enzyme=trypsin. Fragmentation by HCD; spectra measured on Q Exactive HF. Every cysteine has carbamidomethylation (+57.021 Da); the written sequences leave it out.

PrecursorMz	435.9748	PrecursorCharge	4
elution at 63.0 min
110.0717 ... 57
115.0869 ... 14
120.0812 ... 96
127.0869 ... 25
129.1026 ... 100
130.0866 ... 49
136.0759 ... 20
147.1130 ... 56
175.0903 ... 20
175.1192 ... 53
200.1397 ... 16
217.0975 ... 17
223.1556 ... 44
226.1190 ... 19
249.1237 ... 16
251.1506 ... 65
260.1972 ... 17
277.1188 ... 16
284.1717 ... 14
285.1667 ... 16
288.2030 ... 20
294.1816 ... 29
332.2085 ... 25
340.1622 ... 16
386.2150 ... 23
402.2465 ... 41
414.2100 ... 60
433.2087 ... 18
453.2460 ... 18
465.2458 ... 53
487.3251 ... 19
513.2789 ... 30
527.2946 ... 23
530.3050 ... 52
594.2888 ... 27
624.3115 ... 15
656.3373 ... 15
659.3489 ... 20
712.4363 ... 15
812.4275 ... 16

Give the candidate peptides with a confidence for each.
RQELEAMASELQAHK
P(correct): 0.99

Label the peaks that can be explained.
imm(H)	110.0717
y1-H2O	129.1026
y1-NH3	130.0866
y1	147.1130
y2	284.1717
b2	285.1667
a3	386.2150
b3	414.2100
b4	527.2946
b5	656.3373
y7	812.4275

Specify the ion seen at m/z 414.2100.
m/z 414.2100 is labelled b3, which refers to the first 3 residues (RQE), charge 1+.

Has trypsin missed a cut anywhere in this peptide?
The number of missed sites is 1: after R1.

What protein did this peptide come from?
Periplakin (Ppl, Q9R269), residues 650 to 664.